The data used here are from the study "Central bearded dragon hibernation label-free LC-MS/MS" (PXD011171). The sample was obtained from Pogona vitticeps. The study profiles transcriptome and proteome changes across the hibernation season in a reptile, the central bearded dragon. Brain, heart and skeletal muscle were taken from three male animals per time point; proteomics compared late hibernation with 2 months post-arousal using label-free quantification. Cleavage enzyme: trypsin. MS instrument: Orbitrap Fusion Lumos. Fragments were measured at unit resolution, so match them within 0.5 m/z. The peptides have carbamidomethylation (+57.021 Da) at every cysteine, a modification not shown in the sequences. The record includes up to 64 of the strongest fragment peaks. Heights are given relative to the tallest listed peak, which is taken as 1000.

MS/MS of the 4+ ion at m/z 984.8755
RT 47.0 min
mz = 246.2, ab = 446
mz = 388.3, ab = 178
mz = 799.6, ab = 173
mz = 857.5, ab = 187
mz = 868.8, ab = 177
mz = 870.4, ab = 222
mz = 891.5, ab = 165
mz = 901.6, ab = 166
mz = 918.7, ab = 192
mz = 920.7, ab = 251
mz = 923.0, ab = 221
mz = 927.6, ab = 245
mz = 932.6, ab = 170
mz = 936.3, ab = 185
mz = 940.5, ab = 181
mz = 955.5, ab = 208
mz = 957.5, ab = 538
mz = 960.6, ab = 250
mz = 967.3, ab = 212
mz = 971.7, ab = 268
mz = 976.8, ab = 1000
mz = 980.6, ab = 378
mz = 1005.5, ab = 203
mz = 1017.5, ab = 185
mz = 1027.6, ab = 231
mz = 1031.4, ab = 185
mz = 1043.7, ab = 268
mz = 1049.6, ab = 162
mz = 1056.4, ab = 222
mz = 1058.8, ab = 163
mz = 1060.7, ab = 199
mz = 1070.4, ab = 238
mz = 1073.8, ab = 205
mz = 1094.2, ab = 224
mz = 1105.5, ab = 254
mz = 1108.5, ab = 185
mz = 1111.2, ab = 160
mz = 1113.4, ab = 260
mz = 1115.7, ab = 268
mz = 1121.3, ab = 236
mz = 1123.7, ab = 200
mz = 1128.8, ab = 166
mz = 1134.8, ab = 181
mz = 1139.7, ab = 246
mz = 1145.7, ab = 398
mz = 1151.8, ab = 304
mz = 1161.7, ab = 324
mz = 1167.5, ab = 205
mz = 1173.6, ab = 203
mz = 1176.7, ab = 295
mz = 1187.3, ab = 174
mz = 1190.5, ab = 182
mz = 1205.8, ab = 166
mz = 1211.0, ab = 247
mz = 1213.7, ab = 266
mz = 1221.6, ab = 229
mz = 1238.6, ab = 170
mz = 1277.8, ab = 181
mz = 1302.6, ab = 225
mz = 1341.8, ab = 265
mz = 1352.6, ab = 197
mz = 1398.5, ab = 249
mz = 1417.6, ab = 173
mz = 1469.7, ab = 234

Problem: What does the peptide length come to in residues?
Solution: 33 residues long.

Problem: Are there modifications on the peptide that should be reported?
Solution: Modifications to report: none.

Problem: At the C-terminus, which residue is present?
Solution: Lysine [K].

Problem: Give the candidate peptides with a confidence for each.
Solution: CININWRCDNDNDCGDNSDEAGCSHSCSSNQFK (confident)

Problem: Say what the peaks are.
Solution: 957.5 y8 or b7; 246.2 a2; 980.6 parent-18^4; 1398.5 y12; 1469.7 y13; 870.4 y7; 857.5 y15^2; 1108.5 y28^3; 940.5 y8-17 or b7-17; 1134.8 b29^3; 388.3 b3; 1238.6 y22^2

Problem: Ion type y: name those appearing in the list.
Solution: y7, y12, y13, y15, y22 and y28.